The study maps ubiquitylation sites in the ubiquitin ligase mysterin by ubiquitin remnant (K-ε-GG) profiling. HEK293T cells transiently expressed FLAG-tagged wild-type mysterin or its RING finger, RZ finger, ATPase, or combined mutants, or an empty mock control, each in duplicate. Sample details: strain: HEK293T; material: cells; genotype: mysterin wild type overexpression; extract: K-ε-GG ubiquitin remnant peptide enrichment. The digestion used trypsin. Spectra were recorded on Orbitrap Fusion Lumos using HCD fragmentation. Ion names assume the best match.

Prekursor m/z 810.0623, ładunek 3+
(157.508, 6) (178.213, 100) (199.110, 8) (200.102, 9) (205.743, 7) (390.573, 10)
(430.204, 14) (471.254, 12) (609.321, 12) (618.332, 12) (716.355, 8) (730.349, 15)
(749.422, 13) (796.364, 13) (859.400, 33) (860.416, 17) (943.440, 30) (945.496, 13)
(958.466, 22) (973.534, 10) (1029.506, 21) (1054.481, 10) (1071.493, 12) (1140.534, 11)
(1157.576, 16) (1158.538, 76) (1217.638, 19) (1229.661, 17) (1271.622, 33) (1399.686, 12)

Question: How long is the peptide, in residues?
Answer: Residue count: 19.

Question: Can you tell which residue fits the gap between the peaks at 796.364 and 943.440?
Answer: gap=147.076; residue=phenylalanine (F); residue mass=147.068

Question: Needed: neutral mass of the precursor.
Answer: 2427.165 Da, where the mass equals 3 times (m/z − 1.00728).

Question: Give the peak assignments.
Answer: 1158.538: y9, 1271.622: y10, 859.400: b6, 943.440: y7, 958.466: b7, 1029.506: b8, 1157.576: b9, 730.349: b5, 430.204: b6++, 796.364: y6, 1071.493: y8, 1399.686: y11, 471.254: b3, 1140.534: b9-NH3, 1054.481: y8-NH3, 200.102: internal-AQ

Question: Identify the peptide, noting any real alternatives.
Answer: K[+114.0429]EVMQEVAQLSQFDEELYK (0.99)